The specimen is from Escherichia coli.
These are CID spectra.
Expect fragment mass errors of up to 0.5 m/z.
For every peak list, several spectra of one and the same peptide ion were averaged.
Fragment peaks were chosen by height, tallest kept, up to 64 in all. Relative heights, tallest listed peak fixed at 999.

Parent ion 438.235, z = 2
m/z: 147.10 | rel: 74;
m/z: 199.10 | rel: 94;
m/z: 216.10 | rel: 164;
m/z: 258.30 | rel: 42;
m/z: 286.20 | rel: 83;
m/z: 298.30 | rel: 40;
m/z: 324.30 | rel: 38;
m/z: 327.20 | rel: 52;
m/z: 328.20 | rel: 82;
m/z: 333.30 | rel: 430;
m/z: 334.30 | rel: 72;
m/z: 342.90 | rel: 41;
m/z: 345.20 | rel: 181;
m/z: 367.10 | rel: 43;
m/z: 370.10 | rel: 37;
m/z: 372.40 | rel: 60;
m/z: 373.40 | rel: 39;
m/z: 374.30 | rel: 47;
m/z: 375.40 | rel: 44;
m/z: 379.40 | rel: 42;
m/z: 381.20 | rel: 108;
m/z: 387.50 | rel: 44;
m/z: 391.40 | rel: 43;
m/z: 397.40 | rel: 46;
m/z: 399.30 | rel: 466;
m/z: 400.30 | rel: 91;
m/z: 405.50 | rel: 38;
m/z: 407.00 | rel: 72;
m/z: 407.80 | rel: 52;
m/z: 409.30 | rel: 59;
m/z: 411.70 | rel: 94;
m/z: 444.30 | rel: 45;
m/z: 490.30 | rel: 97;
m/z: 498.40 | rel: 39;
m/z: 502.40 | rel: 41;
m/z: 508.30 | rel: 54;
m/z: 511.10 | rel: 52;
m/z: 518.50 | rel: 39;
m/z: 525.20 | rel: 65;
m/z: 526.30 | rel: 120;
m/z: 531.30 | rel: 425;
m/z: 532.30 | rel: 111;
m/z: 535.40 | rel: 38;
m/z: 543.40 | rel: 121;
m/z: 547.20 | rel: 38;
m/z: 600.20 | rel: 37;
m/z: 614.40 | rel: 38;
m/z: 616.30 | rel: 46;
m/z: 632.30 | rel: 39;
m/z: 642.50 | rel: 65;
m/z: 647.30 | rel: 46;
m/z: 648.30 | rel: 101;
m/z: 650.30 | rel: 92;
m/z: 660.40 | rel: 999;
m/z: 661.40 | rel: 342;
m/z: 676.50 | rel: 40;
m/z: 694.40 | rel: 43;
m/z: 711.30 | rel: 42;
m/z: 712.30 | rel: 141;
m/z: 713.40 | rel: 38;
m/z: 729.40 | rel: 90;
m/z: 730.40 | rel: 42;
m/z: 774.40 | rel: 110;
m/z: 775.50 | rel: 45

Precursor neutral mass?
Using (m/z − 1.00728) × 2, the mass is 874.455 Da.

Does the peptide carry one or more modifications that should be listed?
No modifications to list.

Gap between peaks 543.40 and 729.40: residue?
Observed difference: 186.00. Matching residue: tryptophan (W). Residue mass: 186.08.

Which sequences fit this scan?
TNEVVWK
Confidence in the match: 0.99

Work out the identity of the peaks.
147.10,y1
199.10,b2-NH3
216.10,b2
327.20,b3-H2O
328.20,b3-NH3
333.30,y2
345.20,b3
444.30,b4
525.20,b5-H2O
526.30,b5-NH3
531.30,y4
532.30,y4 M+1
543.40,b5
660.40,y5
661.40,y5 M+1
711.30,b6-H2O
712.30,b6-NH3
713.40,b6-NH3 M+1
729.40,b6
730.40,b6 M+1
774.40,y6
775.50,y6 M+1

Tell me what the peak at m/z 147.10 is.
The ion y1 accounts for m/z 147.10: the last residue (K), charge 1+.

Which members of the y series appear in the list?
y1, y2, y4, y5 and y6.

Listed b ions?
b2, b3, b4, b5 and b6.

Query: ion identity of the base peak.
The peak at m/z 660.40 belongs to y5, i.e. the last 5 residues (EVVWK), charge 1+.